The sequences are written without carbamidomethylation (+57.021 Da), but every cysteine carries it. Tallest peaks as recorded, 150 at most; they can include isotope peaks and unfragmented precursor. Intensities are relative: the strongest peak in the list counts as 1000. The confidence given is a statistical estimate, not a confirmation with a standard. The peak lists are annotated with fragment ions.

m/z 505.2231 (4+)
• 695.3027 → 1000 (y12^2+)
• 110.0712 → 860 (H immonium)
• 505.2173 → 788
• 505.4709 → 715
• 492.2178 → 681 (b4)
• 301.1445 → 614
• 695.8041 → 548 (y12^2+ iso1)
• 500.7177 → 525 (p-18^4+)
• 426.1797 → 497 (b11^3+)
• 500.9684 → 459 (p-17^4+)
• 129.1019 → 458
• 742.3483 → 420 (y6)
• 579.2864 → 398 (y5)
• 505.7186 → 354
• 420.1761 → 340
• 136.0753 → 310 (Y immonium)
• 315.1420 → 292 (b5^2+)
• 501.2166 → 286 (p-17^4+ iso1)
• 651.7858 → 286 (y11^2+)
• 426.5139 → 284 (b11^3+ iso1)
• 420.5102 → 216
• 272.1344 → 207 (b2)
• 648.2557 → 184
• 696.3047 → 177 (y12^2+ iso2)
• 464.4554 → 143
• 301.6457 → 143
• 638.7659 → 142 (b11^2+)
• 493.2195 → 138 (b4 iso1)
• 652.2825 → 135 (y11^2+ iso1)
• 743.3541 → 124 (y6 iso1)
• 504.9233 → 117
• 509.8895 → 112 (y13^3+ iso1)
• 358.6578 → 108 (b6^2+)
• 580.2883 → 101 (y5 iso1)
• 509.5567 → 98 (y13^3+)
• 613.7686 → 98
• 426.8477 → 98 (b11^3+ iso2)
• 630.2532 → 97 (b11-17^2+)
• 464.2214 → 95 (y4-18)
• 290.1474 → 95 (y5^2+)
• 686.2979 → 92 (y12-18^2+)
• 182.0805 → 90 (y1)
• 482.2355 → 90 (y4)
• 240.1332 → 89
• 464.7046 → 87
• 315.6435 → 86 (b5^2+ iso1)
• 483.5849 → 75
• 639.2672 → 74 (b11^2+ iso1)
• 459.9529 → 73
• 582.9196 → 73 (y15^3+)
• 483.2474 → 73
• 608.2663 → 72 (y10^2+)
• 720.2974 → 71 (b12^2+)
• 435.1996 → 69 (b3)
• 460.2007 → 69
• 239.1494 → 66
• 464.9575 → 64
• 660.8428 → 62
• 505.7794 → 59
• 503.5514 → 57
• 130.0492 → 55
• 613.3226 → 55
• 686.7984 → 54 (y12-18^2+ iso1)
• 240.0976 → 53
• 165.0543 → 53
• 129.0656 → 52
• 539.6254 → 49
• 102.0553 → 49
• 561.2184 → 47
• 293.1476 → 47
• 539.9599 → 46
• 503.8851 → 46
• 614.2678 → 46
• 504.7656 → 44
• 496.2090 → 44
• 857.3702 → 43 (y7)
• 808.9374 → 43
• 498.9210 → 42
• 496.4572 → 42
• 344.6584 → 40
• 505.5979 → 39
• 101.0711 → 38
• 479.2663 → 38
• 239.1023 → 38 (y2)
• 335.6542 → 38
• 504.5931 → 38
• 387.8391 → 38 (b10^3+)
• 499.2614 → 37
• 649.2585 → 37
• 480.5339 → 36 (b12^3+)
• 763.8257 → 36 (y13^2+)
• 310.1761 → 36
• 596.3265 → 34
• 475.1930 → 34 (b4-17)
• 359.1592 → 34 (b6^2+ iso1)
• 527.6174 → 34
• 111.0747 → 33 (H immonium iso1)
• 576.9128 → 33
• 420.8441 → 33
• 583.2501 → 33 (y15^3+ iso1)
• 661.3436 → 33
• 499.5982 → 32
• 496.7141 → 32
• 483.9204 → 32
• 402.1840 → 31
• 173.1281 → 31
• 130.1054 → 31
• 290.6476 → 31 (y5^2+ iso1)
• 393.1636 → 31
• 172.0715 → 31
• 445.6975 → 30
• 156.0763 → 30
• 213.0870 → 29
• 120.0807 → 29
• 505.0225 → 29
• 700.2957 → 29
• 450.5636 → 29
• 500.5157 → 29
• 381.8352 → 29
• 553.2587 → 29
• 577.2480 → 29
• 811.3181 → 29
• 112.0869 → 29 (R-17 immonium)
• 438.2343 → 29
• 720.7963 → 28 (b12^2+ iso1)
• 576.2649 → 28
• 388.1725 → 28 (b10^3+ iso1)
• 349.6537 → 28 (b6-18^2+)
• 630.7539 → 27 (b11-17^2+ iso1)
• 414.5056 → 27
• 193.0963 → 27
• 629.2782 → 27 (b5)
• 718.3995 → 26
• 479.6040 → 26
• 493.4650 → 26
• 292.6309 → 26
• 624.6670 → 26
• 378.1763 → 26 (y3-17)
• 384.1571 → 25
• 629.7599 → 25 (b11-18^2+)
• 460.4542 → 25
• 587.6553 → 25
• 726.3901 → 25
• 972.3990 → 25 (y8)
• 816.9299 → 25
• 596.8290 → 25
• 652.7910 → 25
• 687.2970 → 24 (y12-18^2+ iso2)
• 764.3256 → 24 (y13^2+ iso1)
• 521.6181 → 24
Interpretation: RDYGHSSSRDDYPSRGY
Estimated probability: 99%
PTMs: none
Elemental formula: C84H120N28O31
Theoretical neutral mass: 2016.8674 Da
Error: -2.0 ppm
Bonds covered: 13 of 16

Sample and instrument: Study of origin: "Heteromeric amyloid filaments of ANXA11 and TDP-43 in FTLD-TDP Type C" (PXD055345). The sample analysed here came from Homo sapiens. The sample: material: prefrontal cortex, sarkosyl-insoluble filament extract; clinical group: FTLD-TDP type C; extract: sarkosyl-insoluble, chymotrypsin digest; fraction: 2. Proteins were digested with chymotrypsin. The mass spectrometer used was Q Exactive Plus, with HCD as the fragmentation method.